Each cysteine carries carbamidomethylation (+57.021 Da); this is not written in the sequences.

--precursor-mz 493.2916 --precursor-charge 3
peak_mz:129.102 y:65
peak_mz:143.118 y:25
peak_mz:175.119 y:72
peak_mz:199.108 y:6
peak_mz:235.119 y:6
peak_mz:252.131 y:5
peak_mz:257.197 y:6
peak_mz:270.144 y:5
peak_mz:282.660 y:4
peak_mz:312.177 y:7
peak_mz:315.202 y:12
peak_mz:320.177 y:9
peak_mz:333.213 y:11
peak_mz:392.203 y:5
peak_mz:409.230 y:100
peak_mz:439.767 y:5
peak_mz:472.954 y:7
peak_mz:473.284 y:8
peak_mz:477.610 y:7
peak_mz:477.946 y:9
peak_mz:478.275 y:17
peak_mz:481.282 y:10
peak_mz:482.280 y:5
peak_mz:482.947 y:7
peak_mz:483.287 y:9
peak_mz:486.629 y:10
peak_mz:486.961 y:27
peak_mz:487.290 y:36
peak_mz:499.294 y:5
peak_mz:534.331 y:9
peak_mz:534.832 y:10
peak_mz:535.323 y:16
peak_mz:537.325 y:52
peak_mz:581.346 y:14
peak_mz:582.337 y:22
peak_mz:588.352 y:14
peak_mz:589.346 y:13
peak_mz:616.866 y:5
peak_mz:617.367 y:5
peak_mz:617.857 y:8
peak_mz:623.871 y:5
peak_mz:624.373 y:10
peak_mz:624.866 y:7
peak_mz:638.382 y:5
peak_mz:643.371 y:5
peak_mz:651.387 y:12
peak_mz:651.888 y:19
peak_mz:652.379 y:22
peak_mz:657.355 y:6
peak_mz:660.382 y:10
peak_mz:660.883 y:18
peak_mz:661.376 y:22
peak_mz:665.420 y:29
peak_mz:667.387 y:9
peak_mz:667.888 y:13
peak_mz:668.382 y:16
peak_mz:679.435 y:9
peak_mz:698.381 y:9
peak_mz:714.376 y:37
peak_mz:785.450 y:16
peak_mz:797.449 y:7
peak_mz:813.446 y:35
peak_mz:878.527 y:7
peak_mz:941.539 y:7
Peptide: K[+28.0313]SAPSTGGVKKPHR (0.50); else [+28.0313]-KSAPSTGGVKKPHR (0.30); else none of these (0.20)
Protein match: Histone H3.3 (H3-3A, P84243) | Organism: Homo sapiens
Assignments under the best match: 409.23 [y3]; 175.12 [y1]; 537.33 [y4]; 714.38 [b8]; 487.29 [precursor-H2O³⁺]; 813.45 [b9]; 665.42 [y5]; 582.34 [y11²⁺]; 652.38 [b13²⁺]; 661.38 [y13²⁺]; 535.32 [b11²⁺]; 785.45 [a9]; 315.20 [b3]; 333.21 [y5²⁺]; 481.28 [b5-H2O]; 320.18 [b7-H2O²⁺]; 617.86 [y12²⁺]; 941.54 [b10]; 878.53 [y8]; 312.18 [y2]; 257.20 [int(KK)]; 657.36 [b7]; 235.12 [int(PH)]; 392.20 [y3-NH3]; 643.37 [b13-H2O²⁺]; 439.77 [y8²⁺]

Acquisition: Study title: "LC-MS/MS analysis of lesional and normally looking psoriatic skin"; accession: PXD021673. Sample: Homo sapiens. Recorded for this sample: material: healthy skin; clinical group: healthy volunteer. Proteolytic enzyme: trypsin. Fragmentation by HCD; spectra measured on Q Exactive.